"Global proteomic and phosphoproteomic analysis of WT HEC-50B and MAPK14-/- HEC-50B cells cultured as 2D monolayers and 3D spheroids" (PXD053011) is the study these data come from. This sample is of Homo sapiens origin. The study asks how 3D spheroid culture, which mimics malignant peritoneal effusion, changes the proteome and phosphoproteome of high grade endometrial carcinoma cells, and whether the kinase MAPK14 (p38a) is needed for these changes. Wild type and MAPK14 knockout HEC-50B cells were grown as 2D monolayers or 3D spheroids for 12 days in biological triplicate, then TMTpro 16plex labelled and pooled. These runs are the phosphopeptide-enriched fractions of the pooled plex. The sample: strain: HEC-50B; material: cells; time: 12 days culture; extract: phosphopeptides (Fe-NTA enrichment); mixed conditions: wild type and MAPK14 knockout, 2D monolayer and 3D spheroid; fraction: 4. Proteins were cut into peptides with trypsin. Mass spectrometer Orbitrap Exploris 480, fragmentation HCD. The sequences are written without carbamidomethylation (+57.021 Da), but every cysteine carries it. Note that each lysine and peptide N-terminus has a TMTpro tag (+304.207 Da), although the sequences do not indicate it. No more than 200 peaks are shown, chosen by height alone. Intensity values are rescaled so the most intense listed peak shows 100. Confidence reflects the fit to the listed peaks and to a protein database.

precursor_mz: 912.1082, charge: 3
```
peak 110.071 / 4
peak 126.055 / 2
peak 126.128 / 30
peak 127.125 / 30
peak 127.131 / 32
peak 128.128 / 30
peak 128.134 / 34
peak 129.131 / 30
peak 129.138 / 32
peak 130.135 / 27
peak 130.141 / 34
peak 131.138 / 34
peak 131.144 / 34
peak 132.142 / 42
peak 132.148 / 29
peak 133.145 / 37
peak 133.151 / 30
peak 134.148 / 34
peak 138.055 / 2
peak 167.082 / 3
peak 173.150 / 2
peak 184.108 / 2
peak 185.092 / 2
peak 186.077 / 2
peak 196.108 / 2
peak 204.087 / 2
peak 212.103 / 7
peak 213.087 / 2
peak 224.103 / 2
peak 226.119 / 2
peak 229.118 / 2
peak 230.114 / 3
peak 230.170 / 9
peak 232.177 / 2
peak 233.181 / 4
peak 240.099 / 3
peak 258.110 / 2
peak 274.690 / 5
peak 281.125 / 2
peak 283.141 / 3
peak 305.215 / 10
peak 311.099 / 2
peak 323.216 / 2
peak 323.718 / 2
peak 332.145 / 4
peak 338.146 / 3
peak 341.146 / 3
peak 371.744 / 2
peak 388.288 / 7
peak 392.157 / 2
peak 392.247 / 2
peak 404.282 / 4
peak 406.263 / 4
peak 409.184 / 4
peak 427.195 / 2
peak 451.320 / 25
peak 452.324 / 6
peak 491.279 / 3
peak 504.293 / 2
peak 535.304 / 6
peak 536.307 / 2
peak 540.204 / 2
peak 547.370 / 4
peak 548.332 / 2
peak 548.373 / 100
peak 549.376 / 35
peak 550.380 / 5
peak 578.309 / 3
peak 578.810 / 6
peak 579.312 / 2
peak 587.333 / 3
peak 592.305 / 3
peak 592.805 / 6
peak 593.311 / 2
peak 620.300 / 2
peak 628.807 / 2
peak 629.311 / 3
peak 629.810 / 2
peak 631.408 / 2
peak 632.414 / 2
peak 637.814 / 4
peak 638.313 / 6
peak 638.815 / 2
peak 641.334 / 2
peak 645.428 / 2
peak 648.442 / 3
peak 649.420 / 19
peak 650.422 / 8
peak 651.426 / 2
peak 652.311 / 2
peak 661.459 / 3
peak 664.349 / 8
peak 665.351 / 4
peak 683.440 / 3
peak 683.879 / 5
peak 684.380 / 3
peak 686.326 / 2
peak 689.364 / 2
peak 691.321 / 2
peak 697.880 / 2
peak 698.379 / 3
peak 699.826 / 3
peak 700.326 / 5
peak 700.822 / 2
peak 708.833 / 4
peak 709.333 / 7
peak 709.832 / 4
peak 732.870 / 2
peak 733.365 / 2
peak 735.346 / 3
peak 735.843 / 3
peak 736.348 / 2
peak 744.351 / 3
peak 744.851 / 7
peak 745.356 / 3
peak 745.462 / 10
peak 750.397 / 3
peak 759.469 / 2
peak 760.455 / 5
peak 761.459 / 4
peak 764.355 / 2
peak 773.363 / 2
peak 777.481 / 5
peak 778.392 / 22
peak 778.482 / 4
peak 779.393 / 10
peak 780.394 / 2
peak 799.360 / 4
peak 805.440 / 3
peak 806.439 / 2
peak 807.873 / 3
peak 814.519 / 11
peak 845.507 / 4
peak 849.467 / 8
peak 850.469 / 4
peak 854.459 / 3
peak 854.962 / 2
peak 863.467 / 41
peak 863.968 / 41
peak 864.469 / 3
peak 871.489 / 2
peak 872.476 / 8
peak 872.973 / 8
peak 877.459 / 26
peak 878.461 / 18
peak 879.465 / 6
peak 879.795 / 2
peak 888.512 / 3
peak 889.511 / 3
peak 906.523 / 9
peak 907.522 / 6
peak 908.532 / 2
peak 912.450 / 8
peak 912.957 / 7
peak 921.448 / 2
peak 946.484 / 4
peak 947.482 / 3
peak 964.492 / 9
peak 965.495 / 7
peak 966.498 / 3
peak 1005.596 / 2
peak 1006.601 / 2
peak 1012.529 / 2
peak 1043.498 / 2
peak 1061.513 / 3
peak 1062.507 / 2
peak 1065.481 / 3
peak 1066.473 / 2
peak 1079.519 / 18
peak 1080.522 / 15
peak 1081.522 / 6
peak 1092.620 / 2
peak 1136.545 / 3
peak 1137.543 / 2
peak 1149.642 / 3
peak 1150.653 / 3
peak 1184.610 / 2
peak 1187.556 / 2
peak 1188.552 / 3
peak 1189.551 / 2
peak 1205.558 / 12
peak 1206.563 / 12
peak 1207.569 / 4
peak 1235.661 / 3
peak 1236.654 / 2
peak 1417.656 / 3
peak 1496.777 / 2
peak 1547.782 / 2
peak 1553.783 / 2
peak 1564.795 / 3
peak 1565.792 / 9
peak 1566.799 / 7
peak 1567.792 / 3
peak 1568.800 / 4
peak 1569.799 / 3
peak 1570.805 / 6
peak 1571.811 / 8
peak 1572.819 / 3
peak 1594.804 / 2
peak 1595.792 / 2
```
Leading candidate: TEENVSDGS(ph)PNAGSVEQTPK 99%
Modified residues: phosphorylation on S9 | Formula: C98[13C]14H183N26[15N]4O46P | Monoisotopic mass: 2733.2991 Da | Precursor error: +1.3 ppm | Matched intensity: 69% | Cleavages seen: 16 of 19 | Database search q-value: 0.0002 | Organism: Homo sapiens | Observed mass: 2733.303 Da | Order not fixed by the main ion series: S9-A12
Matched peaks:
451.320	y1+
548.373	y2+
274.690	y2++
649.420	y3+
777.481	y4+
906.523	y5+
1005.596	y6+
1092.620	y7+
1149.642	y8+
406.263	b1+
535.304	b2+
664.349	b3+
778.392	b4+
877.459	b5+
964.492	b6+
1079.519	b7+
1136.545	b8+
631.408	y3-H2O+
759.469	y4-H2O+
760.455	y4-NH3+
888.512	y5-H2O+
946.484	b6-H2O+
1061.513	b7-H2O+
1205.558	b9-H3PO4+
750.397	a4+
849.467	a5+
184.108	internal PN-CO
212.103	internal PN
229.118	internal VE
230.114	internal QT
240.099	internal EQ-H2O
258.110	internal EQ
283.141	internal PNA
427.195	internal PNAGS
305.215	tag ion
126.128	reporter
127.125	reporter
127.131	reporter
128.128	reporter
128.134	reporter
129.131	reporter
129.138	reporter
130.135	reporter
130.141	reporter
131.138	reporter
131.144	reporter
132.142	reporter
132.148	reporter
133.145	reporter
133.151	reporter
134.148	reporter
452.324	y1+ isotope
536.307	b2+ isotope
549.376	y2+ isotope
550.380	y2+ 2nd isotope
650.422	y3+ isotope
651.426	y3+ 2nd isotope
665.351	b3+ isotope
761.459	y4-NH3+ isotope
778.482	y4+ isotope
779.393	b4+ isotope
780.394	b4+ 2nd isotope
850.469	a5+ isotope
878.461	b5+ isotope
879.465	b5+ 2nd isotope
889.511	y5-H2O+ isotope
907.522	y5+ isotope
908.532	y5+ 2nd isotope
947.482	b6-H2O+ isotope
965.495	b6+ isotope
966.498	b6+ 2nd isotope
1006.601	y6+ isotope
1062.507	b7-H2O+ isotope
1080.522	b7+ isotope
1081.522	b7+ 2nd isotope
1137.543	b8+ isotope
1150.653	y8+ isotope
1206.563	b9-H3PO4+ isotope
1207.569	b9-H3PO4+ 2nd isotope